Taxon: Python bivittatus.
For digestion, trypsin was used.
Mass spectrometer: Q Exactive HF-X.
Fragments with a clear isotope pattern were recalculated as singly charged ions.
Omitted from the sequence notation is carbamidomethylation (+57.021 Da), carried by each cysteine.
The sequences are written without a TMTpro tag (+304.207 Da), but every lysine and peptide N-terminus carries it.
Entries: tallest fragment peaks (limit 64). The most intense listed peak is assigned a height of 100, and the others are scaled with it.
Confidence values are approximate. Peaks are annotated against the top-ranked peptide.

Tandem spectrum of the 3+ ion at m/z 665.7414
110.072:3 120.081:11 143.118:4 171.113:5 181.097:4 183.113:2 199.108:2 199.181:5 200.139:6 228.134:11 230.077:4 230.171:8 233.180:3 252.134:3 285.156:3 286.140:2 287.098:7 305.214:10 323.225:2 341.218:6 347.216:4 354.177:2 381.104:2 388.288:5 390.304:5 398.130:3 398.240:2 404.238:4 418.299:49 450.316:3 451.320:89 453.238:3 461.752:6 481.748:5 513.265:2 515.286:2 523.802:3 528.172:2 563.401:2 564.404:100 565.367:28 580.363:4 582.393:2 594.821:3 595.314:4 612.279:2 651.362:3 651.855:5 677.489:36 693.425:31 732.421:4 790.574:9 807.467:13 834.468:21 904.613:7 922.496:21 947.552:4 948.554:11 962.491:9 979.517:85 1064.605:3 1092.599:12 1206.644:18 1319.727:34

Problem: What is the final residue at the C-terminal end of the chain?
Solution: Lysine (K)

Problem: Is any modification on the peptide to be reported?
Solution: The answer is no.

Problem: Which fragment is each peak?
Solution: 451.320 = y1 +K; 564.404 = y2 +L; 677.489 = y3 +L; 790.574 = y4 +L; 904.613 = y5 +N; 418.299 = b1 +I; 565.367 = b2 +F; 693.425 = b3 +Q; 807.467 = b4 +N; 390.304 = a1; 143.118 = int. GL-CO; 171.113 = int. GL; 200.139 = int. LN-CO; 228.134 = int. LN; 285.156 = int. NGL; 341.218 = int. LNL; 398.240 = int. GLNL; 120.081 = imm F; 305.214 = whole tag

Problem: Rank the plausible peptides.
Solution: IFQNNGLNLLLK
Match confidence: 90%

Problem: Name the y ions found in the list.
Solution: y1, y2, y3, y4 and y5.

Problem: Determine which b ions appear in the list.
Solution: b1, b2, b3 and b4.

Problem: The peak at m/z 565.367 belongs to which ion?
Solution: That's b2 at m/z 565.367, in other words the first 2 residues (IF), charge 1+.

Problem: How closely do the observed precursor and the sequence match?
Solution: We calculate m/z 665.7464, so the error is -7.5 ppm.